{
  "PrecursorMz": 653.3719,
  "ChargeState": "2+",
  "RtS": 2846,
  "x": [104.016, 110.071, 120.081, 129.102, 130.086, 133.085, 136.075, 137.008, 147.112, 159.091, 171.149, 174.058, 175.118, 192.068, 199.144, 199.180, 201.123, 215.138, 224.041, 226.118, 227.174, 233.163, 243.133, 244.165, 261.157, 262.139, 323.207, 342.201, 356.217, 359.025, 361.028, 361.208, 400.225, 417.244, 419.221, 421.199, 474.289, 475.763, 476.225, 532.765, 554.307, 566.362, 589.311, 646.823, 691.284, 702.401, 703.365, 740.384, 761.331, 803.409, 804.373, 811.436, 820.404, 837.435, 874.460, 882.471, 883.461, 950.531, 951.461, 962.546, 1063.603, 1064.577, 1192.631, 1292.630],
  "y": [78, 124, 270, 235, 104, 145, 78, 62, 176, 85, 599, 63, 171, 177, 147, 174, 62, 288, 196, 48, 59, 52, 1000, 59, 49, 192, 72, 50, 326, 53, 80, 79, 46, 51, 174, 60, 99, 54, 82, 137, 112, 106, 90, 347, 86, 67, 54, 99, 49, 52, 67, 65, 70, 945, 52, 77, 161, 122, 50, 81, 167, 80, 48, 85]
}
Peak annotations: [(175.118, "y1 +R"), (417.244, "y3 +LE"), (554.307, "y4 +H"), (740.384, "y5 +W"), (837.435, "y6 +P"), (419.221, "y6²⁺"), (475.763, "y7²⁺ +L"), (1063.603, "y8 +L"), (243.133, "b2 +IE"), (356.217, "b3 +L"), (820.404, "y6-NH3"), (215.138, "a2"), (199.180, "internal-LL-CO"), (227.174, "internal-LL"), (421.199, "internal-PWH"), (110.071, "Imm-H"), (159.091, "Imm-W")]
Candidate: IELLPWHLER (very high)
Matched intensity: 43%; Bonds covered: 7 of 9; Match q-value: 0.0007; Measured neutral mass: 1304.729 Da; Order not shown by the fragments: I1-E2, L8-E9

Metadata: Digestion of the proteins employed trypsin. The peptides were measured on Q Exactive HF.